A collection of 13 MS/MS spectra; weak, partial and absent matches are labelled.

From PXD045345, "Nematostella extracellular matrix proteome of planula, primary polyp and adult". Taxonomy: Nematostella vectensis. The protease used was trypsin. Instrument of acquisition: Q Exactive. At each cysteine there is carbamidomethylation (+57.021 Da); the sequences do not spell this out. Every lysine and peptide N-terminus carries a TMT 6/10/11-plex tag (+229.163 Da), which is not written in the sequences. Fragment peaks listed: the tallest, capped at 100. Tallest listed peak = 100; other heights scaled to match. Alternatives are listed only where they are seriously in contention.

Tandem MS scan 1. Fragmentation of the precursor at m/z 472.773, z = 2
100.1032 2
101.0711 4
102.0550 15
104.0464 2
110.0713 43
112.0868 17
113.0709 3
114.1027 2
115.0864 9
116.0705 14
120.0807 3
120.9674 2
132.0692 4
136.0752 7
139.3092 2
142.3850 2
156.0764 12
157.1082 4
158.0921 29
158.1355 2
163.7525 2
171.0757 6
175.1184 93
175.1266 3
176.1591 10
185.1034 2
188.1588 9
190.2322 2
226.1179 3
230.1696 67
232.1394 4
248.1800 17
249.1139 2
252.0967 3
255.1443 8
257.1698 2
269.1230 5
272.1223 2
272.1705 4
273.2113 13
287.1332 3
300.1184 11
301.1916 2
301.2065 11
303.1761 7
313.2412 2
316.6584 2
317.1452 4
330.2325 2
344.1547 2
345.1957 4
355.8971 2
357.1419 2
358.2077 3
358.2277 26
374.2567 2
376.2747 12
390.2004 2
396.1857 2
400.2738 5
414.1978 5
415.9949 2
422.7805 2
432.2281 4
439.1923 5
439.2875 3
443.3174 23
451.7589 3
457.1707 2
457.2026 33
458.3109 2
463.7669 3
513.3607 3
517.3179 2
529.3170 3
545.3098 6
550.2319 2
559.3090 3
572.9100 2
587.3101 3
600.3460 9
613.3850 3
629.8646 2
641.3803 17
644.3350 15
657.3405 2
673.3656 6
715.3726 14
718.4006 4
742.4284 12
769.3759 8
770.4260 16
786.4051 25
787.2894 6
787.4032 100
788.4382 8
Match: not identified

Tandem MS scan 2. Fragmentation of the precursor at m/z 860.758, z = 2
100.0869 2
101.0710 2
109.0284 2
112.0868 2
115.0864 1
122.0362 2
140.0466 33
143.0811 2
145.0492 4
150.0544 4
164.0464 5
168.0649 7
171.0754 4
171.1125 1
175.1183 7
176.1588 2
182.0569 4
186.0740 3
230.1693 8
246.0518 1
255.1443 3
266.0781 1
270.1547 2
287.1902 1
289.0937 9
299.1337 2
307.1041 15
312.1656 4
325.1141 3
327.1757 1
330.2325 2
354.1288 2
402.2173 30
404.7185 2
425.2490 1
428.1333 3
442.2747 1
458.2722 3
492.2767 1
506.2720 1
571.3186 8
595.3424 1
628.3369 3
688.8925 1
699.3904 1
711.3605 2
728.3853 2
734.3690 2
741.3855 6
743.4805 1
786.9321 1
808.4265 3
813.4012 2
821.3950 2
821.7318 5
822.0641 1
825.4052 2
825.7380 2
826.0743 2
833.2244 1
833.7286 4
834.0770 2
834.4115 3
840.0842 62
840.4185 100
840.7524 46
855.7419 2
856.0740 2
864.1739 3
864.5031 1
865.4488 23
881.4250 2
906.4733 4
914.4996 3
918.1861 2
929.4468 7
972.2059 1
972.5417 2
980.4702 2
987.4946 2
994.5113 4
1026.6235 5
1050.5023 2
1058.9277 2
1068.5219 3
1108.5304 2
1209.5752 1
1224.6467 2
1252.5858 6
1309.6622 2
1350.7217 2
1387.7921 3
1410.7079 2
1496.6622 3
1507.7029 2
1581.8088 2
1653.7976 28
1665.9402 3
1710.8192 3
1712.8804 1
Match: no peptide assigned

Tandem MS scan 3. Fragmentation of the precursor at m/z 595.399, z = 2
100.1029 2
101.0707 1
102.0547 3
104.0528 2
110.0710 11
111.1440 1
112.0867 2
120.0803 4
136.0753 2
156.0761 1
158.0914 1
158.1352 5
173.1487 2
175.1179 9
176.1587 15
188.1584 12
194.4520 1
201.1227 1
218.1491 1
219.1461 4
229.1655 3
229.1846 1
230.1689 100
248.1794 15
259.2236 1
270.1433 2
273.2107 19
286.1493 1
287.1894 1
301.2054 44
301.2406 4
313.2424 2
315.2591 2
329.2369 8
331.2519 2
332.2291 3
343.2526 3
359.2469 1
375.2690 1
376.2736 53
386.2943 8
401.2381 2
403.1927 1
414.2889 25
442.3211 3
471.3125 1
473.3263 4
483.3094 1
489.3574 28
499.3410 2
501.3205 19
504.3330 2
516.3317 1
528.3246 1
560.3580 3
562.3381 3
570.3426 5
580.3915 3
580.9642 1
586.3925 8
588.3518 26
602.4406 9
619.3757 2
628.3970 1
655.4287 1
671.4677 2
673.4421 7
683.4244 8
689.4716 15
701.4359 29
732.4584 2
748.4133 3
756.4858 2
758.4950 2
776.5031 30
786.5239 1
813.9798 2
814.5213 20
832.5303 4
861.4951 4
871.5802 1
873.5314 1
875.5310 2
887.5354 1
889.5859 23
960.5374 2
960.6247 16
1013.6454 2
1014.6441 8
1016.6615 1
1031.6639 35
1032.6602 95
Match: ALSSIIK
Probability: 95%
Peak assignments: 201.1227 [LS internal]; 230.1689 [cleaved tag]; 273.2107 [a1]; 301.2054 [b1]; 359.2469 [y1-NH3]; 376.2736 [y1]; 386.2943 [a2]; 401.2381 [LSSI internal]; 414.2889 [b2]; 473.3263 [a3]; 483.3094 [b3-H2O]; 489.3574 [y2]; 501.3205 [b3]; 560.3580 [a4]; 570.3426 [b4-H2O]; 586.3925 [prec-H2O++]; 588.3518 [b4]; 602.4406 [y3]; 671.4677 [y4-H2O]; 673.4421 [a5]; 683.4244 [b5-H2O]; 689.4716 [y4]; 701.4359 [b5]; 758.4950 [y5-H2O]; 776.5031 [y5]; 786.5239 [a6]; 814.5213 [b6]; 871.5802 [y6-H2O]; 889.5859 [y6]

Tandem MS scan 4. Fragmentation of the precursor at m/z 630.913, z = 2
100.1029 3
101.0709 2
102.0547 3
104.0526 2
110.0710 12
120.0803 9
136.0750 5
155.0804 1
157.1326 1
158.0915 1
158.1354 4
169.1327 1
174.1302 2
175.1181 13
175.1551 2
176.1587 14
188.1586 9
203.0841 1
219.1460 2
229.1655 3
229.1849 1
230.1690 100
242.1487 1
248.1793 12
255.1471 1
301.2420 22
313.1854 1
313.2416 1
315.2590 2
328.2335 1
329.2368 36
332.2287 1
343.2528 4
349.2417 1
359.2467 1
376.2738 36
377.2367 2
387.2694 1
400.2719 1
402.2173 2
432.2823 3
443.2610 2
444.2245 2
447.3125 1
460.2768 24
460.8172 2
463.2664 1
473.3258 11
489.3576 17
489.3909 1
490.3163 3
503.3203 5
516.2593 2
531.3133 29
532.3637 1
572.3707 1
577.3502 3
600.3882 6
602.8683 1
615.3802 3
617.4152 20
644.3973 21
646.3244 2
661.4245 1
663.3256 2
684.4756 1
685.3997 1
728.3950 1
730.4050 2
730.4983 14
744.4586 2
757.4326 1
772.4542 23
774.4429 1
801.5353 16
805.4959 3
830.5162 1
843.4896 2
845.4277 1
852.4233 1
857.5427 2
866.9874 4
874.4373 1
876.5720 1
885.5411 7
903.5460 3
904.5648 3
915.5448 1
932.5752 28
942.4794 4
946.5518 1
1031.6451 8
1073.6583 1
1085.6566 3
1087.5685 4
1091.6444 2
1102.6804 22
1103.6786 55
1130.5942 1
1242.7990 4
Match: VMAIQLK
Probability: 90%
Peak assignments: 101.0709 [imm. Q]; 104.0526 [imm. M]; 203.0841 [MA internal]; 230.1690 [cleaved tag]; 242.1487 [IQ internal]; 301.2420 [a1]; 313.1854 [AIQ internal]; 329.2368 [b1]; 359.2467 [y1-NH3]; 376.2738 [y1]; 432.2823 [a2]; 444.2245 [MAIQ internal]; 460.2768 [b2]; 489.3576 [y2]; 503.3203 [a3]; 531.3133 [b3]; 600.3882 [y3-NH3]; 617.4152 [y3]; 644.3973 [b4]; 730.4983 [y4]; 744.4586 [a5]; 772.4542 [b5]; 801.5353 [y5]; 857.5427 [a6]; 885.5411 [b6]; 915.5448 [y6-NH3]; 932.5752 [y6]

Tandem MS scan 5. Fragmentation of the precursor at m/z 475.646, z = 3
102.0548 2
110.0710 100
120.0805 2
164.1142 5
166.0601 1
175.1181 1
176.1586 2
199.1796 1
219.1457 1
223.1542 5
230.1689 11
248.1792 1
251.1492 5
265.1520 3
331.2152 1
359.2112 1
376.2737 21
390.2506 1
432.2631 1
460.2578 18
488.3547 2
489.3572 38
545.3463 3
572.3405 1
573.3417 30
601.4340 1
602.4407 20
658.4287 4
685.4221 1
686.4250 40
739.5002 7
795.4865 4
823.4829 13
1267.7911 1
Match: TELLHLLK
Probability: 98%
Peak assignments: 102.0548 [imm. E]; 110.0710 [imm. H]; 223.1542 [LH-CO internal]; 230.1689 [cleaved tag]; 251.1492 [LH internal]; 331.2152 [b1]; 376.2737 [y1]; 432.2631 [a2]; 460.2578 [b2]; 489.3572 [y2]; 545.3463 [a3]; 573.3417 [b3]; 602.4407 [y3]; 658.4287 [a4]; 686.4250 [b4]; 739.5002 [y4]; 795.4865 [a5]; 823.4829 [b5]

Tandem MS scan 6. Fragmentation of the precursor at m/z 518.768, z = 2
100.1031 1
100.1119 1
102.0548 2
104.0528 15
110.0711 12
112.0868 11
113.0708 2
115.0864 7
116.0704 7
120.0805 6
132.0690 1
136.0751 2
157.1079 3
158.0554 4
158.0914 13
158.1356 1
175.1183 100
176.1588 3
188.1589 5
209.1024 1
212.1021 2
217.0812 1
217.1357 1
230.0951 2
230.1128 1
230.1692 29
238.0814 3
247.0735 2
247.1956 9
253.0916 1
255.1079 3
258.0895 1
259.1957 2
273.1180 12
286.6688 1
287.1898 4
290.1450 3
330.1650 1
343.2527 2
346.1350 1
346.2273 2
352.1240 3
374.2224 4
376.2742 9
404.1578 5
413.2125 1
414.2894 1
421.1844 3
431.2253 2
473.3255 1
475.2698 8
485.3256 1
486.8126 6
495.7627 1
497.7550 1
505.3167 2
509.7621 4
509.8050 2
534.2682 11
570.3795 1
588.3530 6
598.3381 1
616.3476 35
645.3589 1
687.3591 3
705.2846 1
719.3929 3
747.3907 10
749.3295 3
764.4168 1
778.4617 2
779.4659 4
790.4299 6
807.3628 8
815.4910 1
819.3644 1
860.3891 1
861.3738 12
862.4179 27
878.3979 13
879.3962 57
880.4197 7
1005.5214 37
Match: GSELMDR
Probability: 80%
Peak assignments: 102.0548 [imm. E]; 104.0528 [imm. M]; 112.0868 [imm. R-NH3]; 157.1079 [y1-H2O]; 158.0914 [y1-NH3]; 175.1183 [y1]; 217.0812 [SE internal]; 230.1692 [cleaved tag]; 247.0735 [MD internal]; 259.1957 [a1]; 273.1180 [y2-NH3]; 287.1898 [b1]; 290.1450 [y2]; 330.1650 [SEL internal]; 346.2273 [a2]; 374.2224 [b2]; 404.1578 [y3-NH3]; 421.1844 [y3]; 475.2698 [a3]; 509.7621 [prec-H2O++]; 534.2682 [y4]; 588.3530 [a4]; 598.3381 [b4-H2O]; 616.3476 [b4]; 719.3929 [a5]; 747.3907 [b5]; 862.4179 [b6]

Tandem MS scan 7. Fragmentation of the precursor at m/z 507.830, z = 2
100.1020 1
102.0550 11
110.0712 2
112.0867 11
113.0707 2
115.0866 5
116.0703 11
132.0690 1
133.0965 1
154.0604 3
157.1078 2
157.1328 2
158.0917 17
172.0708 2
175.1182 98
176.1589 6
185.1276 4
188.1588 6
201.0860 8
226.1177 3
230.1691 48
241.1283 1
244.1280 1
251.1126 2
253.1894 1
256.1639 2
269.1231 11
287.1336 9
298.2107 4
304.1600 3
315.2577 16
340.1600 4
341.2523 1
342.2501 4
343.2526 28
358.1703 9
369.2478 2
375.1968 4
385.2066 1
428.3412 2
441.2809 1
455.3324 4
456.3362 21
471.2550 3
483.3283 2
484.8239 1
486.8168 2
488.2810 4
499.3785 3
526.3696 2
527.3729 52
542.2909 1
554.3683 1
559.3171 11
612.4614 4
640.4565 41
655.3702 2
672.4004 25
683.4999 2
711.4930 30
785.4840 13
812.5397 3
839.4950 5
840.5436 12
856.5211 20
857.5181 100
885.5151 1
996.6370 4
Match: LLALAER
Probability: 95%
Peak assignments: 102.0550 [imm. E]; 112.0867 [imm. R-NH3]; 157.1078 [y1-H2O]; 157.1328 [LA-CO internal]; 158.0917 [y1-NH3]; 175.1182 [y1]; 185.1276 [LA internal]; 201.0860 [AE internal]; 230.1691 [cleaved tag]; 256.1639 [ALA internal]; 287.1336 [y2-NH3]; 298.2107 [LAL internal]; 304.1600 [y2]; 315.2577 [a1]; 343.2526 [b1]; 358.1703 [y3-NH3]; 369.2478 [LALA internal]; 375.1968 [y3]; 385.2066 [ALAE internal]; 428.3412 [a2]; 456.3362 [b2]; 471.2550 [y4-NH3]; 488.2810 [y4]; 499.3785 [a3]; 527.3729 [b3]; 542.2909 [y5-NH3]; 559.3171 [y5]; 612.4614 [a4]; 640.4565 [b4]; 655.3702 [y6-NH3]; 672.4004 [y6]; 683.4999 [a5]; 711.4930 [b5]

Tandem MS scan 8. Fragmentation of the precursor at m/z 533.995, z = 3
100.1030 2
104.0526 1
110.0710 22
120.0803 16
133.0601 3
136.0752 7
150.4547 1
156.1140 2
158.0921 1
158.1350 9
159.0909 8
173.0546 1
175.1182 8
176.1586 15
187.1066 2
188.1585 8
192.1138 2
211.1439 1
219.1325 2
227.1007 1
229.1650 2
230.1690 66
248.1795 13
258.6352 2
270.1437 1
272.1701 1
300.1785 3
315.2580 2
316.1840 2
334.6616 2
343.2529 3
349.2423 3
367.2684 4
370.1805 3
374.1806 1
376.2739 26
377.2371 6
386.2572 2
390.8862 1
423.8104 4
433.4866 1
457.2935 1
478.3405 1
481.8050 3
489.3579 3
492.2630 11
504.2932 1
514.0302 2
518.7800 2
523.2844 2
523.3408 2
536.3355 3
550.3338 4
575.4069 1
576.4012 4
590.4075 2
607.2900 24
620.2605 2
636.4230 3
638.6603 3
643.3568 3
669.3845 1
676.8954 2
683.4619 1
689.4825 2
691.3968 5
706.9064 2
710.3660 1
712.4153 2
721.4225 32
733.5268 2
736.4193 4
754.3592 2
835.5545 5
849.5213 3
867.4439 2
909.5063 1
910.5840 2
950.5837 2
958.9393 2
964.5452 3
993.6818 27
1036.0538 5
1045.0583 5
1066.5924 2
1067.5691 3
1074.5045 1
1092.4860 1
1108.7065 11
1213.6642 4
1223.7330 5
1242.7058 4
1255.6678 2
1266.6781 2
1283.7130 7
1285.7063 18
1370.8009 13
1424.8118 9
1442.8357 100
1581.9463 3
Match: TM(ox)EFLKK
Probability: 35%
Peak assignments: 104.0526 [imm. M]; 120.0803 [imm. F]; 230.1690 [cleaved tag]; 367.2684 [y2++]; 376.2739 [y1]; 423.8104 [y3++]; 607.2900 [b3]; 733.5268 [y2]; 754.3592 [b4]; 867.4439 [b5]; 993.6818 [y4]

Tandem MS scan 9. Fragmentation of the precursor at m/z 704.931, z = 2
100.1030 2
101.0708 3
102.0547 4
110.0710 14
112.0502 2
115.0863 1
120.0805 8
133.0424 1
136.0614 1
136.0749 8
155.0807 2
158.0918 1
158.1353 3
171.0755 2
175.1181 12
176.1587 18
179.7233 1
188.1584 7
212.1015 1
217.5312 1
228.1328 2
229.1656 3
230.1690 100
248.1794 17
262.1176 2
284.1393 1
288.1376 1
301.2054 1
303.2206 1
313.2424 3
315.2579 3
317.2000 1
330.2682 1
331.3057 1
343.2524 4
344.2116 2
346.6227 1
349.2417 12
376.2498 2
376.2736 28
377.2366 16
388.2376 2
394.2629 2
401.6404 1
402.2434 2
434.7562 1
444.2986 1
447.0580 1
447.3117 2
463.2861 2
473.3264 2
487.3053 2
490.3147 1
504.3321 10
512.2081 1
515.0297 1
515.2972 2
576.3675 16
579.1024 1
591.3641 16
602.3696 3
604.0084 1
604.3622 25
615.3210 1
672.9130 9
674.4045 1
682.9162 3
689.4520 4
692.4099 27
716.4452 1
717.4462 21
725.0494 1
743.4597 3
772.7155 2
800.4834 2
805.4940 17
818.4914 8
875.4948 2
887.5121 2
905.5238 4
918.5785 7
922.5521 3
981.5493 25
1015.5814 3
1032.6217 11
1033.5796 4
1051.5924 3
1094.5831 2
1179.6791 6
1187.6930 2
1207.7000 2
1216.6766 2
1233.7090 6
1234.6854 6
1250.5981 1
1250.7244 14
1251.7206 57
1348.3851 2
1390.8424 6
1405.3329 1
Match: FNIITSQK
Probability: 98%
Peak assignments: 101.0708 [imm. Q]; 120.0805 [imm. F]; 230.1690 [cleaved tag]; 349.2417 [a1]; 376.2736 [y1]; 377.2366 [b1]; 463.2861 [a2]; 487.3053 [y2-NH3]; 504.3321 [y2]; 576.3675 [a3]; 591.3641 [y3]; 604.3622 [b3]; 674.4045 [y4-H2O]; 689.4520 [a4]; 692.4099 [y4]; 717.4462 [b4]; 800.4834 [b5-H2O]; 805.4940 [y5]; 818.4914 [b5]; 887.5121 [b6-H2O]; 905.5238 [b6]; 918.5785 [y6]; 1015.5814 [b7-H2O]; 1032.6217 [y7]; 1033.5796 [b7]

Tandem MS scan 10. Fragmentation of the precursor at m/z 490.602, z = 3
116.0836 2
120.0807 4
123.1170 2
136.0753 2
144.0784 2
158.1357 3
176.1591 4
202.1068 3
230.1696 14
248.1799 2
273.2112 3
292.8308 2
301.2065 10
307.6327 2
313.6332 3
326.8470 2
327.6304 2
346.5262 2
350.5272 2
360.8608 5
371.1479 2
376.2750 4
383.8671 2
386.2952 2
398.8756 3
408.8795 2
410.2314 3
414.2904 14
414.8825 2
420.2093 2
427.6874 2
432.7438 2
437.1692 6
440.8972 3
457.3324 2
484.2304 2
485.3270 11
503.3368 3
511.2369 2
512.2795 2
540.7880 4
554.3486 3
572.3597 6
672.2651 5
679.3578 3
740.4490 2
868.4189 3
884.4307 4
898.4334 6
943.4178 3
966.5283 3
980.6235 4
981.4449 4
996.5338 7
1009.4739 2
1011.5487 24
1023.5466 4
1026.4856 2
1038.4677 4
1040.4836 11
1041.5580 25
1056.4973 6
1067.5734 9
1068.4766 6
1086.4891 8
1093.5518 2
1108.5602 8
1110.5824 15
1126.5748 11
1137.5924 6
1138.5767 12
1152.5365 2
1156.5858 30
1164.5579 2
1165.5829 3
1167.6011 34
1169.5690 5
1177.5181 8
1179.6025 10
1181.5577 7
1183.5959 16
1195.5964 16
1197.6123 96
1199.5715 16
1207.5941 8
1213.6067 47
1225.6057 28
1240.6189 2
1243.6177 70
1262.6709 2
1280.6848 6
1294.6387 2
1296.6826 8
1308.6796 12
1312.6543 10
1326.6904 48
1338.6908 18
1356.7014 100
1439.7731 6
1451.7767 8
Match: unassigned

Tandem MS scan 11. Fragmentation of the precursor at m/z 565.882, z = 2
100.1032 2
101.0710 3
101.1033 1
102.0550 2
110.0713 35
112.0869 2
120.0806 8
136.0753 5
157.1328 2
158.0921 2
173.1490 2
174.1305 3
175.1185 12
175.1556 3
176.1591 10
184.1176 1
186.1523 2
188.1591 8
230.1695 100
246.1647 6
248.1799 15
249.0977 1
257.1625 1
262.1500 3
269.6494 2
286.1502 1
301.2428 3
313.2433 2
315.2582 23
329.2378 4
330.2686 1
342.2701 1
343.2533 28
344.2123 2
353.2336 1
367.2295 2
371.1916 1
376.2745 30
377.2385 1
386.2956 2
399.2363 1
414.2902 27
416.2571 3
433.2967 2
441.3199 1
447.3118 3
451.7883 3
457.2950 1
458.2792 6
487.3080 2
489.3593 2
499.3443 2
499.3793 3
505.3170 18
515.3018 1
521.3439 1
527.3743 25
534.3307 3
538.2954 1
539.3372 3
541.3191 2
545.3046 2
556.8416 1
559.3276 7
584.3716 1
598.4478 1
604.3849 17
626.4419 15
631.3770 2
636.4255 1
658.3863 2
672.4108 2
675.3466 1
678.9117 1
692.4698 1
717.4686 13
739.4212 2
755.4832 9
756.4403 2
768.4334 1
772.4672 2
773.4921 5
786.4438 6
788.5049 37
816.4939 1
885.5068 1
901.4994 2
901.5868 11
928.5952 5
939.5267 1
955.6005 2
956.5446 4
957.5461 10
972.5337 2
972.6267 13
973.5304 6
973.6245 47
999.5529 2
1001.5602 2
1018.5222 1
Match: none found

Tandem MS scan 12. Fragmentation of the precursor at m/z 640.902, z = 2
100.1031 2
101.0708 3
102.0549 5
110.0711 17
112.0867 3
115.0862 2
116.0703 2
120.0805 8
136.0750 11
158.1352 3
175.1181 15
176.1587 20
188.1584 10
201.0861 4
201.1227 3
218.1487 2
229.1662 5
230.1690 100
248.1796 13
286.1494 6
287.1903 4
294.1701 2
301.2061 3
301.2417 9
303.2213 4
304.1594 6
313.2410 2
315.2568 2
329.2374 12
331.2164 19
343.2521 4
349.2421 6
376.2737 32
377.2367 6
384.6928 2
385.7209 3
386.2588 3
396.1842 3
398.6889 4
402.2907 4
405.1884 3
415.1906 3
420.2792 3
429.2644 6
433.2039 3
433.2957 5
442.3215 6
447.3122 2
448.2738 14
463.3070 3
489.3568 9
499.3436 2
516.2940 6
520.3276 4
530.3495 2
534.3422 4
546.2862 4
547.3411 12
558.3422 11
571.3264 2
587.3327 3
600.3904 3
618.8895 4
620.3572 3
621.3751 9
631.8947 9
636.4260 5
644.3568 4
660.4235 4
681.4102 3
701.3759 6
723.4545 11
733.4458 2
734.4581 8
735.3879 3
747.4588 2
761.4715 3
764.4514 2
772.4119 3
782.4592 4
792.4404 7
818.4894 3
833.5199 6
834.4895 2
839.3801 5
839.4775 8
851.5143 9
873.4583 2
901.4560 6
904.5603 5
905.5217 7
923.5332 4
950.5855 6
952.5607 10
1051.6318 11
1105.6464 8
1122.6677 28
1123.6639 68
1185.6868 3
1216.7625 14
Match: VLGTFASK
Probability: 95%
Peak assignments: 120.0805 [imm. F]; 230.1690 [cleaved tag]; 301.2417 [a1]; 329.2374 [b1]; 376.2737 [y1]; 442.3215 [b2]; 463.3070 [y2]; 499.3436 [b3]; 534.3422 [y3]; 600.3904 [b4]; 631.8947 [prec-H2O++]; 681.4102 [y4]; 747.4588 [b5]; 764.4514 [y5-H2O]; 782.4592 [y5]; 818.4894 [b6]; 839.4775 [y6]; 905.5217 [b7]; 952.5607 [y7]

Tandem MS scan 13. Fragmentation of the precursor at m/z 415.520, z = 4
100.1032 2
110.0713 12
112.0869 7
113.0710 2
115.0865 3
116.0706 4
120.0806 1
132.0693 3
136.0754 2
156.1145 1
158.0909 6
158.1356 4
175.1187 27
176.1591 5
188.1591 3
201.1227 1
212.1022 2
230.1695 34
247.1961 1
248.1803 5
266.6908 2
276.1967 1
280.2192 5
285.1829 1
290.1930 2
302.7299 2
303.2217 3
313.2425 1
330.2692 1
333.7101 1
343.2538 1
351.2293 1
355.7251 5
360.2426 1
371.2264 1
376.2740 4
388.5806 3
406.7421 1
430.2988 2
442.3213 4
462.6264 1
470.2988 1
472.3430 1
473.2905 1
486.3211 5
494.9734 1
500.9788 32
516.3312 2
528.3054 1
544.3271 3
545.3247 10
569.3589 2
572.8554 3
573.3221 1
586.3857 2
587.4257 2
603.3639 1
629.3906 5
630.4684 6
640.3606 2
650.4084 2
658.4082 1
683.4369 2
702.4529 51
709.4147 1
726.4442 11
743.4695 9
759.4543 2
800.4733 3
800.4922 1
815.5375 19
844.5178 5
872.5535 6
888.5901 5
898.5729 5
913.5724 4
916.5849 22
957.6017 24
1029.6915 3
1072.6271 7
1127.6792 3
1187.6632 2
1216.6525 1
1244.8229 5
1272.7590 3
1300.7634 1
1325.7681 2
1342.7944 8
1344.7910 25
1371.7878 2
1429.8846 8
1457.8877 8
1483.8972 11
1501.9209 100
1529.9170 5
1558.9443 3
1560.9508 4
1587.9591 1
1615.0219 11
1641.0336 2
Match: KDITPNKR
Probability: 95%
Peak assignments: 112.0869 [imm. R-NH3]; 158.0909 [y1-NH3]; 175.1187 [y1]; 230.1695 [cleaved tag]; 266.6908 [y2++]; 470.2988 [y6-H2O++]; 528.3054 [y7-NH3++]; 569.3589 [PNK internal]; 587.4257 [b1]; 629.3906 [y3-NH3]; 702.4529 [b2]; 726.4442 [y4-NH3]; 743.4695 [y4]; 815.5375 [b3]; 844.5178 [y5]; 888.5901 [a4]; 898.5729 [b4-H2O]; 916.5849 [b4]; 957.6017 [y6]; 1072.6271 [y7]; 1127.6792 [b6]